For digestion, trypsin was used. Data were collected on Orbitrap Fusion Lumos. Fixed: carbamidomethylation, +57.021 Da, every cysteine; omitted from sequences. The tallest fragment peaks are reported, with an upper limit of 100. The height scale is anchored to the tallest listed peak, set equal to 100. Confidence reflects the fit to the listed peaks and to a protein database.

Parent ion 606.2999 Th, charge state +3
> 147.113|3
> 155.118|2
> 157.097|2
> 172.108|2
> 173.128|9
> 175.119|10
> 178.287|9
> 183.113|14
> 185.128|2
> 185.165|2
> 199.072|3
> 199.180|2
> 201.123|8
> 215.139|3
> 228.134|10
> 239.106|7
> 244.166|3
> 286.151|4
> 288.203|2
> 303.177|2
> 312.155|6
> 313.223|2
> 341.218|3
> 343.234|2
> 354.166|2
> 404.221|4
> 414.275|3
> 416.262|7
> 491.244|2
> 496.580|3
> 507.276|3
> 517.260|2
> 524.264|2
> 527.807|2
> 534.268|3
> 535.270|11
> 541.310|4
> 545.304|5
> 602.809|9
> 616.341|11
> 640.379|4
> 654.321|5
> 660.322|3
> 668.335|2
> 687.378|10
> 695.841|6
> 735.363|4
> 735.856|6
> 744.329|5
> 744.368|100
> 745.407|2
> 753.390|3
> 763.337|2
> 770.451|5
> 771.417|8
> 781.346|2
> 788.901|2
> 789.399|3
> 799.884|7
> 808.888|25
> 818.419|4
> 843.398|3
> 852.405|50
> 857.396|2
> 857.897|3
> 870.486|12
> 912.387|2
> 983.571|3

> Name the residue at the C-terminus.
Arginine, i.e. R.

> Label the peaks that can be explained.
175.119 -> y1; 303.177 -> y2; 416.262 -> y3; 545.304 -> y4; 616.341 -> y5; 687.378 -> y6; 818.419 -> y7; 602.809 -> y10^2+; 660.322 -> y11^2+; 695.841 -> y12^2+; 744.368 -> y13^2+; 496.580 -> y13^3+; 808.888 -> y14^2+; 852.405 -> y15^2+; 201.123 -> b2; 286.151 -> y2-17; 735.363 -> y13-18^2+; 735.856 -> y13-17^2+; 799.884 -> y14-18^2+; 843.398 -> y15-18^2+; 183.113 -> b2-18; 312.155 -> b3-18; 173.128 -> a2

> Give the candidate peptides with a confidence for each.
LSEPADRETMAAELQR
ID confidence: 99%
Other contenders: n/a